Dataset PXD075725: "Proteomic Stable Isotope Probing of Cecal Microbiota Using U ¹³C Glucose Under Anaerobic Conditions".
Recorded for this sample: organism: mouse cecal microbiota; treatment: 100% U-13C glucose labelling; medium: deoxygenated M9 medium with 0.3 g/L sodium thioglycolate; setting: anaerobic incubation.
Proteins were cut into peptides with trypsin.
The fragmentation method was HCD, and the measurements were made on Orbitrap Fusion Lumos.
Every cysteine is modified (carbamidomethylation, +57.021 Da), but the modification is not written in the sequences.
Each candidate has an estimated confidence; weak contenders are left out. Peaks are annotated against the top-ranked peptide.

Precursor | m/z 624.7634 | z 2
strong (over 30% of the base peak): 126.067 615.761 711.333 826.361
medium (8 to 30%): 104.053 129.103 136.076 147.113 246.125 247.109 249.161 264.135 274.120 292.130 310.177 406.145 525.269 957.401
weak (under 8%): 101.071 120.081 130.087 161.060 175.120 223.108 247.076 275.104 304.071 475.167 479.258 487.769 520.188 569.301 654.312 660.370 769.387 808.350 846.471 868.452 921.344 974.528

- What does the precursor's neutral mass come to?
  It comes to 1247.512 Da, via (m/z − 1.00728) × 2.

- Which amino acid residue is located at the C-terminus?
  Lysine, written K.

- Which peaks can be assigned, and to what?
  147.113 = y1; 310.177 = y2; 525.269 = y4; 654.312 = y5; 711.333 = y6; 826.361 = y7; 957.401 = y8; 292.130 = b2; 129.103 = y1-H2O; 130.087 = y1-NH3; 808.350 = y7-H2O; 274.120 = b2-H2O; 275.104 = b2-NH3; 406.145 = b3-NH3; 520.188 = b4-H2O; 921.344 = b8-H2O; 101.071 = a1; 264.135 = a2; 615.761 = precursor-H2O 2+; 247.076 = internal-MD; 104.053 = Imm-M; 136.076 = Imm-Y

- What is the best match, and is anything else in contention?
  QYMDGESQYK
Posterior probability: 99%
Runners-up: none

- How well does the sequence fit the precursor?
  With a calculated m/z of 624.7637, the error comes to -0.5 ppm.

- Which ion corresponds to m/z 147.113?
  The ion y1 accounts for m/z 147.113: the last residue (K), charge 1+.

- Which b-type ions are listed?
  b2.

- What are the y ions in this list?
  y1, y2, y4, y5, y6, y7 and y8.